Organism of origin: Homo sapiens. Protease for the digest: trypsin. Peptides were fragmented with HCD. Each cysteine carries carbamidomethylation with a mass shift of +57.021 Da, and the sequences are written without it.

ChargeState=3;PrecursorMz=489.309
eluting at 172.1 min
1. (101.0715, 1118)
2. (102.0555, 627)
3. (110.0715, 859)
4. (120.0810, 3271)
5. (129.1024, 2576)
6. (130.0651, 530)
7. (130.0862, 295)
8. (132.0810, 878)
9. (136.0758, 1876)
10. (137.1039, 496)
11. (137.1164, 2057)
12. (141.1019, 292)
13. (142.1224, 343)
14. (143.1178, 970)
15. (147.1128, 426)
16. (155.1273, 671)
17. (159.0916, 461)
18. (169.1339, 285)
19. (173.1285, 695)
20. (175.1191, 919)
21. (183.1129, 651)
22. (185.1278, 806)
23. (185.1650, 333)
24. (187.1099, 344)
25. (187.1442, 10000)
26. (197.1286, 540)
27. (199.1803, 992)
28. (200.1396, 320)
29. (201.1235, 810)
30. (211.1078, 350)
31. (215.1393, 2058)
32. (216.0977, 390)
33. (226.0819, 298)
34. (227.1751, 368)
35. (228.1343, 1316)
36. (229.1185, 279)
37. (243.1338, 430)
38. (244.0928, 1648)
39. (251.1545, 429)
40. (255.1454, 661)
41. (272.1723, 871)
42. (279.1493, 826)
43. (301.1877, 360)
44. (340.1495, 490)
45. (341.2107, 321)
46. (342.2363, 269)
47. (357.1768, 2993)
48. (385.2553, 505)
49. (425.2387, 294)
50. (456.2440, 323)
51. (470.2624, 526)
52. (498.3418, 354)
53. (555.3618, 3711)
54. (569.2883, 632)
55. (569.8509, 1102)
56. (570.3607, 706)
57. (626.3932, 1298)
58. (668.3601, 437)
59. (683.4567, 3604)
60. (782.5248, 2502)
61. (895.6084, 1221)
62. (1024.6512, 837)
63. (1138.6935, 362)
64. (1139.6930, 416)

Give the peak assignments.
{"187.1442": "a(2)", "555.3618": "y(5)", "683.4567": "y(6)", "357.1768": "internal-INE", "782.5248": "y(7)", "215.1393": "b(2)", "244.0928": "internal-NE", "228.1343": "internal-IN", "626.3932": "y(11)^2+", "895.6084": "y(8)", "569.8509": "y(10)^2+", "199.1803": "internal-LI-CO", "175.1191": "y(1)", "272.1723": "y(2)", "1024.6512": "y(9)", "255.1454": "y(2)-NH3", "102.0555": "E immonium", "197.1286": "b(2)-H2O", "470.2624": "internal-LINE", "385.2553": "y(3)", "243.1338": "internal-EL", "1139.6930": "y(10) iso1", "216.0977": "internal-NE-CO", "227.1751": "internal-LI", "1138.6935": "y(10)", "498.3418": "y(4)", "456.2440": "internal-NELV", "200.1396": "internal-IN-CO", "226.0819": "internal-NE-H2O", "425.2387": "b(4)-NH3"}

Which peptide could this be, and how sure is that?
TLINELVKGILPR, probability 99%